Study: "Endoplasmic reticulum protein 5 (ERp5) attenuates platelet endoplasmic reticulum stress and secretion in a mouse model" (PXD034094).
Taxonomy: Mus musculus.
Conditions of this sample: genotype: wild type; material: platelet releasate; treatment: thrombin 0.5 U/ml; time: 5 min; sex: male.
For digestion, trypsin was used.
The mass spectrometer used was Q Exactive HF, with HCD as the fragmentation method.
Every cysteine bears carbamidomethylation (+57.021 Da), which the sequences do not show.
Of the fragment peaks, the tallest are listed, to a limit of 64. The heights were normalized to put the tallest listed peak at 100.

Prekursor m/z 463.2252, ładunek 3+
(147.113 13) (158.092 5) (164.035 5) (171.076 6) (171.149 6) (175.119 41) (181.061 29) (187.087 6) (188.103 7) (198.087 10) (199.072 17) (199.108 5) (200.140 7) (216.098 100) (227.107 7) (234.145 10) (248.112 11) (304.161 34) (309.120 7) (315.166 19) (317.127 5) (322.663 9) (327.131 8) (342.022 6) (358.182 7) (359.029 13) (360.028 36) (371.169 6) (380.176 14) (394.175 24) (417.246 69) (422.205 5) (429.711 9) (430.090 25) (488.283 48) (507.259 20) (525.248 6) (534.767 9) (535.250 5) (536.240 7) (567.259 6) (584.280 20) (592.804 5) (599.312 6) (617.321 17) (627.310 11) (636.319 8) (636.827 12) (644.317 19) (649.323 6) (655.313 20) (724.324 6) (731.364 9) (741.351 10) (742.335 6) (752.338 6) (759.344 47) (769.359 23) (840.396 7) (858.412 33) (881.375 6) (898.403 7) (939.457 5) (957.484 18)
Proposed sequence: SQSQVVN[+0.9840]HICSK (confident)
PTMs: deamidation on N7
Elemental formula: C56H94N18O21S
Calculated mass: 1386.6562 Da
Explained intensity: 39%
Bonds covered: 9 of 11
From protein: Afamin (Afm, O89020)
Position in protein: 280-291
Taxon: Mus musculus
Residues the ladder does not order: S1-Q2, S3-Q4
Annotated peaks:
(147.113 13)(y1) (158.092 5)(unassigned) (164.035 5)(unassigned) (171.076 6)(unassigned) (171.149 6)(unassigned) (175.119 41)(unassigned) (181.061 29)(unassigned) (187.087 6)(unassigned) (188.103 7)(a2) (198.087 10)(b2-18) (199.072 17)(b2-17) (199.108 5)(unassigned) (200.140 7)(unassigned) (216.098 100)(b2) (227.107 7)(unassigned) (234.145 10)(y2) (248.112 11)(unassigned) (304.161 34)(unassigned) (309.120 7)(unassigned) (315.166 19)(internal-SQV) (317.127 5)(unassigned) (322.663 9)(y5(2+)) (327.131 8)(unassigned) (342.022 6)(unassigned) (358.182 7)(unassigned) (359.029 13)(unassigned) (360.028 36)(unassigned) (371.169 6)(y6-18(2+)) (380.176 14)(y6(2+)) (394.175 24)(y3) (417.246 69)(unassigned) (422.205 5)(unassigned) (429.711 9)(y7(2+)) (430.090 25)(unassigned) (488.283 48)(unassigned) (507.259 20)(y4) (525.248 6)(unassigned) (534.767 9)(unassigned) (535.250 5)(unassigned) (536.240 7)(unassigned) (567.259 6)(unassigned) (584.280 20)(unassigned) (592.804 5)(unassigned) (599.312 6)(unassigned) (617.321 17)(unassigned) (627.310 11)(unassigned) (636.319 8)(unassigned) (636.827 12)(unassigned) (644.317 19)(y5) (649.323 6)(unassigned) (655.313 20)(unassigned) (724.324 6)(unassigned) (731.364 9)(unassigned) (741.351 10)(unassigned) (742.335 6)(unassigned) (752.338 6)(unassigned) (759.344 47)(y6) (769.359 23)(unassigned) (840.396 7)(y7-18) (858.412 33)(y7) (881.375 6)(unassigned) (898.403 7)(unassigned) (939.457 5)(unassigned) (957.484 18)(y8)